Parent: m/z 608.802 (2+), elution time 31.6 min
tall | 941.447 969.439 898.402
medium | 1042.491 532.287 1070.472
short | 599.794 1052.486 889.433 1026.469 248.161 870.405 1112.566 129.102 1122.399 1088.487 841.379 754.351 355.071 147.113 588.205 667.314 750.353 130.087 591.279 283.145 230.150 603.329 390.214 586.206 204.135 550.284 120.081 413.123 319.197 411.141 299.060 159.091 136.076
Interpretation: FYREASSGATK
Probability correct: 0.99
Mods: none
Formula: C53H81N15O18
Cleavages seen: 7 of 10
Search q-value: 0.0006
Source protein: Collagen alpha-1(VI) chain (Col6a1, Q04857)
Protein positions: 923-933
Protein's organism: Mus musculus
Ion assignments: 120.081: imm. F, 129.102: y1-H2O, 130.087: y1-NH3, 136.076: imm. Y, 147.113: y1, 230.150: y2-H2O, 248.161: y2, 283.145: a2, 319.197: y3, 550.284: y6, 599.794: p-H2O(2+), 667.314: b5, 750.353: y8, 754.351: b6, 841.379: b7, 870.405: a8, 889.433: y9-NH3, 898.402: b8, 941.447: a9, 969.439: b9, 1042.491: a10, 1052.486: b10-H2O, 1070.472: b10

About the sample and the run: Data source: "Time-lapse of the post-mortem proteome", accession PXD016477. The sample was taken from Mus musculus. This study follows the proteome of the mouse mandible (dentary) through post-mortem time to see which cellular pathways persist or change after death. Dentaries from adult male mice kept at 21 °C after death were collected at 1, 3, 6, 24, 96, 168 and 720 h post-mortem, with three or four dentaries per time point, and compared by label-free spectral counting. The peptides come from proteins digested with trypsin. Analysis was carried out on Q Exactive.